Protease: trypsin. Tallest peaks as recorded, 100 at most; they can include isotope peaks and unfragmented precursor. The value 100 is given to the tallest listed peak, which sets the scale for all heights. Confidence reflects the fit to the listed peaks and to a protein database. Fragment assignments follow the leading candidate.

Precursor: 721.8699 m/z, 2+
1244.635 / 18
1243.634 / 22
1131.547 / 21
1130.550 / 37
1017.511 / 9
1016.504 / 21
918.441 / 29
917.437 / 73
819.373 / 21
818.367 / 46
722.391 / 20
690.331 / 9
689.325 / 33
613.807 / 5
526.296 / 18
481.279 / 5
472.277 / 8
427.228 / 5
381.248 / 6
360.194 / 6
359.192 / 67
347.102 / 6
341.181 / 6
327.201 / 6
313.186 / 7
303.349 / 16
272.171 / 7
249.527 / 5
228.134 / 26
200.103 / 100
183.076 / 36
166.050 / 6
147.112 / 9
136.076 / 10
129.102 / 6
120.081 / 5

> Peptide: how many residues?
Peptide length = 13 residues.

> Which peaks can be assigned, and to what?
y1 147.112 | y3 359.192 | y4 472.277 | y6 689.325 | y7 818.367 | y8 917.437 | y9 1016.504 | y10 1130.550 | y11 1243.634 | b2 200.103 | b3 313.186 | b4 427.228 | b5 526.296 | y1-H2O 129.102 | y3-H2O 341.181 | y11-NH3++ 613.807 | b2-NH3 183.076 | internal-LN 228.134 | internal-LNV 327.201 | internal-EGC(+57.02) 347.102 | y3 isotope 360.194 | y6 isotope 690.331 | y7 isotope 819.373 | y8 isotope 918.441 | y9 isotope 1017.511 | y10 isotope 1131.547 | y11 isotope 1244.635

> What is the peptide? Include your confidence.
1. AQLNVVEGC(+57.02)LPDK | 99%

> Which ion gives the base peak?
The peak at m/z 200.103 is assigned to b2, which represents the first 2 residues (AQ), charge 1+.